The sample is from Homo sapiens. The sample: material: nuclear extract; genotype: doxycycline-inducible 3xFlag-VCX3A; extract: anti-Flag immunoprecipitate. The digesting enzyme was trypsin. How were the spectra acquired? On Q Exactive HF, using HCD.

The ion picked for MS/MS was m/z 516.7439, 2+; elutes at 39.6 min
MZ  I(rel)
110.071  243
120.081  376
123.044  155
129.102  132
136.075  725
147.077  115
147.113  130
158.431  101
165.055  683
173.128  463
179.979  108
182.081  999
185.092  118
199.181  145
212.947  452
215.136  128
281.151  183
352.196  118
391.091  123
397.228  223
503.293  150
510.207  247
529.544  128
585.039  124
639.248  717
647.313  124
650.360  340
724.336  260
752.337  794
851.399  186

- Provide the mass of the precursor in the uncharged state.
  It is 1031.473 Da, since (m/z − 1.00728) × 2 gives that value.

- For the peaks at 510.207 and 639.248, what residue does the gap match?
  Subtraction gives 129.041, which matches the residue mass of glutamate (E) (129.043).

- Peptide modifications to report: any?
  Nope.

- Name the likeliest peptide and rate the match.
  * HGWEELVY | 0.98

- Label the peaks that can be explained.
  y1 = 182.081; y2 = 281.151; b4 = 510.207; b5 = 639.248; b6 = 752.337; b7 = 851.399; a6 = 724.336; immonium H = 110.071; immonium Y = 136.075

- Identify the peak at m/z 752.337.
  At m/z 752.337: b6, corresponding to the first 6 residues (HGWEEL), charge 1+.